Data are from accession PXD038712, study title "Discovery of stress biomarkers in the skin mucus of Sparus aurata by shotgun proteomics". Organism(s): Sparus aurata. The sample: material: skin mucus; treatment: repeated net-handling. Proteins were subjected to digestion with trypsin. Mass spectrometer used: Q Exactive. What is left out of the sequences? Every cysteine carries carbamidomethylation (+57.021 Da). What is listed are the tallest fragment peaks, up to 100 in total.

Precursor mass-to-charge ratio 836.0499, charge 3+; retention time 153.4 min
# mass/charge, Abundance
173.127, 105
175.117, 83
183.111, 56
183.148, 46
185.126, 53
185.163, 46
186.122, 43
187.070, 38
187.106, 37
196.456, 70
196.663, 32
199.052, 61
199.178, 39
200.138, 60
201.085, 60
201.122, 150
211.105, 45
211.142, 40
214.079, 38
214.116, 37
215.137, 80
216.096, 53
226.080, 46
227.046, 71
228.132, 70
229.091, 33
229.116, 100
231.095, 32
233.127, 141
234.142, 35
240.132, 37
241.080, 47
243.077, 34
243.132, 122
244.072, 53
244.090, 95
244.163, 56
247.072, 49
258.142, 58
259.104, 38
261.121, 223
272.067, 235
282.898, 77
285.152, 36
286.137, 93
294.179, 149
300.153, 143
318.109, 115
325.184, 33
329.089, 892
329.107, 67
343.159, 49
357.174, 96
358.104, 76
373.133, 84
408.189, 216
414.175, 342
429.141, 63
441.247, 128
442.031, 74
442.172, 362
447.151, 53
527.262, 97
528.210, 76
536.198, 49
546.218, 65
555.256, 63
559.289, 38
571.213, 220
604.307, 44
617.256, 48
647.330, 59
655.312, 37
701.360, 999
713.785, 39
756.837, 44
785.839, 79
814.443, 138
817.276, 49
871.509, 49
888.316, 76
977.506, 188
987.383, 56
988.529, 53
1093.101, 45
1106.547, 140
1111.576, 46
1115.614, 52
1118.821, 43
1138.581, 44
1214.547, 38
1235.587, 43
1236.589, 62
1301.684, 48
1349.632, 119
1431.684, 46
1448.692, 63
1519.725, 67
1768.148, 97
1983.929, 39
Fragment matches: 701.360 = y5, 329.089 = b3, 442.172 = b4, 414.175 = a4, 272.067 = b2, 261.121 = int(PY), 571.213 = b5, 408.189 = int(PYF), 977.506 = y7, 294.179 = y2, 300.153 = int(GLE), 233.127 = int(PY-CO), 1106.547 = y8, 814.443 = y6, 441.247 = y3, 243.132 = int(LE), 1349.632 = y10, 318.109 = int(MDA), 357.174 = int(DAVA), 244.090 = int(NE), 286.137 = int(DAV), 373.133 = int(NEE), 215.137 = int(LE-CO), 888.316 = b8, 1519.725 = y12, 1448.692 = y11, 555.256 = int(PYFF), 1236.589 = y9 isotope, 987.383 = b9, 244.072 = a2, 447.151 = int(EMDA), 216.096 = int(NE-CO), 536.198 = int(NEEY), 817.276 = b7, 343.159 = int(VNE), 247.072 = int(MD), 1431.684 = y11-NH3, 226.080 = int(NE-H2O), 183.148 = int(IP-CO), 604.307 = y4, 1235.587 = y9, 186.122 = int(VN-CO), 211.142 = int(IP), 187.070 = int(DA), 214.116 = int(VN), 285.152 = int(AVN)
Peptide: CQ[Ammonia-loss]GLEMDAVAVNEEYIPYFFK
Certainty: 0.75
Alternative assignments: none in contention
Precursor neutral mass: 2505.128 Da